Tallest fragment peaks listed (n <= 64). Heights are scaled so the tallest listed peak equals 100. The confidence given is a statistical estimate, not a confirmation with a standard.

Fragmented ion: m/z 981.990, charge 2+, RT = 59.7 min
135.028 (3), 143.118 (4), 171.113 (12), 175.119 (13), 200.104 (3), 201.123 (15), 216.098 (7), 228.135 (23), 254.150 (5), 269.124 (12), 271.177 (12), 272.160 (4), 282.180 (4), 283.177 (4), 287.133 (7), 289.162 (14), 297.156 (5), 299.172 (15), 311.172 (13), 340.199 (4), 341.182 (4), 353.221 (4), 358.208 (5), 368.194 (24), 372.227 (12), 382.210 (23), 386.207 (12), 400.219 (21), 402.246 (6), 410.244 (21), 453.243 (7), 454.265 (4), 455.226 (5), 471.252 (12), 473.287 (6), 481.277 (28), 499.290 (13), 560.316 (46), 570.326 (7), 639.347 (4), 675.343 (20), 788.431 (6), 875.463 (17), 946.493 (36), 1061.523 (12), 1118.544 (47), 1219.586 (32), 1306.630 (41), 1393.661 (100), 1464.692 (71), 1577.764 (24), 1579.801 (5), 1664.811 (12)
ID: VAGASLASSTGDASIDSALNR
Conf.: 99%
Also possible: n/a
Molecular formula: C79H135N25O33 | Theoretical neutral mass: 1961.9654 Da | Intensity explained: 81% | Source protein: TonB family protein (Pden_0725, A1AZZ3) | Position in protein: 234-254 | Species: Paracoccus denitrificans | Measured neutral mass: 1961.965 Da | Order not fixed by the main ion series: V1-A2
Peak labels:
135.028 3 n/a
143.118 4 a2
171.113 12 b2
175.119 13 y1
200.104 3 internal AGA
201.123 15 internal SL
216.098 7 internal GAS
228.135 23 b3
254.150 5 internal ASL-H2O
269.124 12 n/a
271.177 12 a4
272.160 4 internal ASL
282.180 4 n/a
283.177 4 n/a
287.133 7 internal AGAS
289.162 14 y2
297.156 5 n/a
299.172 15 b4
311.172 13 n/a
340.199 4 n/a
341.182 4 n/a
353.221 4 n/a
358.208 5 a5
368.194 24 b5-H2O
372.227 12 n/a
382.210 23 n/a
386.207 12 b5
400.219 21 n/a
402.246 6 y3
410.244 21 n/a
453.243 7 n/a
454.265 4 n/a
455.226 5 n/a
471.252 12 n/a
473.287 6 y4
481.277 28 b6-H2O
499.290 13 b6
560.316 46 y5
570.326 7 b7
639.347 4 b8-H2O
675.343 20 y6
788.431 6 y7
875.463 17 y8
946.493 36 y9
1061.523 12 y10
1118.544 47 y11
1219.586 32 y12
1306.630 41 y13
1393.661 100 y14
1464.692 71 y15
1577.764 24 y16
1579.801 5 n/a
1664.811 12 y17

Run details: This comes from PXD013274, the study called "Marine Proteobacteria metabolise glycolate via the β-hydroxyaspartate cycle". The material is from Paracoccus denitrificans PD1222. The peptides result from digestion with trypsin. Which instrument? Q Exactive.